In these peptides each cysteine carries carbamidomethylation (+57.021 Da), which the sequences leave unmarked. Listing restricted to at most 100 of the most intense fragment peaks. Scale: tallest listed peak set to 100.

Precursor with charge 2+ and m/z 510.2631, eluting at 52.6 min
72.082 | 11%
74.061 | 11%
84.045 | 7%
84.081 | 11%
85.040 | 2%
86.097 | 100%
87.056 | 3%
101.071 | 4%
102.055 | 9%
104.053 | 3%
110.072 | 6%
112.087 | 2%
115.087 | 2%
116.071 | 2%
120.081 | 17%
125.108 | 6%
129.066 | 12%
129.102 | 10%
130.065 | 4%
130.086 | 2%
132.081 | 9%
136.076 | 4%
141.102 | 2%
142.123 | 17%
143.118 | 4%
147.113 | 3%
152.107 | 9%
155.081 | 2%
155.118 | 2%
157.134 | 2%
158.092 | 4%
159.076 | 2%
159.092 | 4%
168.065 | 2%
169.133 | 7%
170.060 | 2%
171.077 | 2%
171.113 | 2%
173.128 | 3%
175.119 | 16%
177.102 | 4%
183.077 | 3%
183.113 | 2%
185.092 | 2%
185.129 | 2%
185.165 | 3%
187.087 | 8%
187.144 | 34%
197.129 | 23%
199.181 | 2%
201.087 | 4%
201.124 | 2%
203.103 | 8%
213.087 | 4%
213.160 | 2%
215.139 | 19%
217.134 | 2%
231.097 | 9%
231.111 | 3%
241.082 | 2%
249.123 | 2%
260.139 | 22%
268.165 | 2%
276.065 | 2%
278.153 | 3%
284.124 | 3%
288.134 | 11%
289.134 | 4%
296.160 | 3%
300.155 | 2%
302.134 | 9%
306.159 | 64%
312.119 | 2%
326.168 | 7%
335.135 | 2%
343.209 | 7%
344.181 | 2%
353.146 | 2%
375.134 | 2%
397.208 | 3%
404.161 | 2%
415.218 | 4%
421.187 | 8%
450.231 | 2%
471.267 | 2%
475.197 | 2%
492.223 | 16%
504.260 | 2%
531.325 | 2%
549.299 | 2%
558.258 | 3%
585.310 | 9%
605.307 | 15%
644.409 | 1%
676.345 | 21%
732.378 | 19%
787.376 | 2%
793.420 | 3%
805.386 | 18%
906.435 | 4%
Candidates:
#1 LTEALADMR: 0.99
Modified residues: none | Formula: C42H74N12O15S | Calculated mass: 1018.5117 Da | Explained intensity: 59% | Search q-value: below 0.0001 | Organism: Dicentrarchus labrax | Residues whose order the peaks leave open: none
Fragment matches:
- 86.097: immonium L/I
- 306.159: y2
- 187.144: a2
- 197.129: b2-H2O
- 676.345: y6
- 215.139: b2
- 805.386: y7
- 175.119: y1
- 492.223: y4
- 605.307: y5
- 74.061: immonium T
- 302.134: internal TEA
- 102.055: immonium E
- 231.097: internal TE
- 203.103: internal TE-CO
- 421.187: y3
- 326.168: b3-H2O
- 84.045: immonium E-H2O
- 158.092: y1-NH3
- 289.134: y2-NH3
- 906.435: y8
- 201.087: internal EA
- 415.218: b4
- 213.087: internal TE-H2O
- 397.208: b4-H2O
- 104.053: immonium M
- 183.077: internal EA-H2O
- 284.124: internal TEA-H2O
- 185.129: internal AL
- 787.376: y7-H2O
- 157.134: internal AL-CO
- 344.181: b3
- 300.155: internal LAD
- 112.087: immonium R-NH3
- 404.161: y3-NH3
- 475.197: y4-NH3

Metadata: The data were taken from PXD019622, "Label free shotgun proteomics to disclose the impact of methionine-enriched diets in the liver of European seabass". The sample was sourced from Dicentrarchus labrax. Sample details: material: liver; time: 85 days of feeding. Protein cleavage by trypsin. Note that the instrument was Q Exactive.